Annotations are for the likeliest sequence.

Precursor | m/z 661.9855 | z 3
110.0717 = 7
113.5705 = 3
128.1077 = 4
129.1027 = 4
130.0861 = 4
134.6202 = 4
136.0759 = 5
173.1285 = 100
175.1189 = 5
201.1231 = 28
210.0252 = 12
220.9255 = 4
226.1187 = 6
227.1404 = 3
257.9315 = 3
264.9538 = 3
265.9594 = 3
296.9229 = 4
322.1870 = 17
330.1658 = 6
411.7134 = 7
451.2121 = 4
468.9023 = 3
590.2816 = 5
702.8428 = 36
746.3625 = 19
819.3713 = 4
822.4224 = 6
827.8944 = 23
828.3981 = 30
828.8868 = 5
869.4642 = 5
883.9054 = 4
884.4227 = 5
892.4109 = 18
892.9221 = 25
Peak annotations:
* 175.1189 = y1 +R
* 322.1870 = y2 +F
* 226.1187 = y3²⁺ +E
* 822.4224 = y7
* 411.7134 = y7²⁺
* 702.8428 = y12²⁺
* 746.3625 = y13²⁺ +S
* 827.8944 = y14²⁺ +Y
* 892.4109 = y15²⁺ +E
* 201.1231 = b2 +SI
* 330.1658 = b3 +E
* 883.9054 = y15-NH3²⁺
* 173.1285 = a2
* 136.0759 = imm(Y)
* 828.3981 = y14²⁺ M+1
Call: SIEYSPQLEDAGSREFR (99%)
Modified residues: none; Error: +0.6 ppm; Cleavages seen: 8 of 16; Source protein: Basement membrane-specific heparan sulfate proteoglycan core protein (HSPG2, P98160); Taxon: Homo sapiens; Observed mass: 1982.935 Da; Order not shown by the fragments: S1-I2, P6-D10, A11-R14

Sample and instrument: The analysed material came from Homo sapiens. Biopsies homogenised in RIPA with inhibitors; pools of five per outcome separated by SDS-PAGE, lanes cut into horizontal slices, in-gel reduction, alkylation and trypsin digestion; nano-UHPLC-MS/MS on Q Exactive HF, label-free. Sample details: run type: fraction series; material: kidney cortex biopsy, pooled; fraction: gel slice 03. Digestion enzyme: trypsin. Analysis was carried out on Q Exactive HF.